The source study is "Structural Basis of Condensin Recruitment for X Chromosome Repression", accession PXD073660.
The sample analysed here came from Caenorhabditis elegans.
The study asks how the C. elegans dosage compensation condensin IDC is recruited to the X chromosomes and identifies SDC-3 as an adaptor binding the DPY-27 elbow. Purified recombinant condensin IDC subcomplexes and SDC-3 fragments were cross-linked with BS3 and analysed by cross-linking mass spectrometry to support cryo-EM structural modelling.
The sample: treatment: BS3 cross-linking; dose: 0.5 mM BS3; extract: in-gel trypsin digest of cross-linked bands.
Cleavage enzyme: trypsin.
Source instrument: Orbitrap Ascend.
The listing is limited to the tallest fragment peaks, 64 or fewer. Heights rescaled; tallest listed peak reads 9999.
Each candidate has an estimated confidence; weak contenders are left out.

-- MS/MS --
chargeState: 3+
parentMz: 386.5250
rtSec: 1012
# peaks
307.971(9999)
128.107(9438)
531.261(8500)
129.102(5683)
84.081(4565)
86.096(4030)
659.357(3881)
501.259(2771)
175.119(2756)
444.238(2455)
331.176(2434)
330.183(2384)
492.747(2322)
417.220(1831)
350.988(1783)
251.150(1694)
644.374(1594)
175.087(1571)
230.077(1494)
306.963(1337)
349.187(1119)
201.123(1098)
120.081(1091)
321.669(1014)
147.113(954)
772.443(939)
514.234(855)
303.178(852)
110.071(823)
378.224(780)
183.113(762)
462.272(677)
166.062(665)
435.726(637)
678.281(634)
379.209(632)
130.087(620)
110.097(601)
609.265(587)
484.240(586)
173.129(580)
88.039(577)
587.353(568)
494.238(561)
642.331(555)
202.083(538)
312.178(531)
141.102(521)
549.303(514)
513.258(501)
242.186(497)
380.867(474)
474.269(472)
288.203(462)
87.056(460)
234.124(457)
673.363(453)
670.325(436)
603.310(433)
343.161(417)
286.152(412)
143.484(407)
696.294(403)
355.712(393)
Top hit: IHQDDSLW(ox)K
Confidence: tentative
Alternatives: n/a
Neutral mass: 1156.553 Da
Fragment annotation:
- y1, 147.113
- y2, 349.187
- y3, 462.272
- y4, 549.303
- b2, 251.150
- b3, 379.209
- b4, 494.238
- b5, 609.265
- b6, 696.294
- y1-H2O, 129.102
- y1-NH3, 130.087
- y2-H2O, 331.176
- b6-H2O, 678.281
- immonium K-NH3, 84.081
- immonium L/I, 86.096
- immonium D, 88.039
- immonium H, 110.071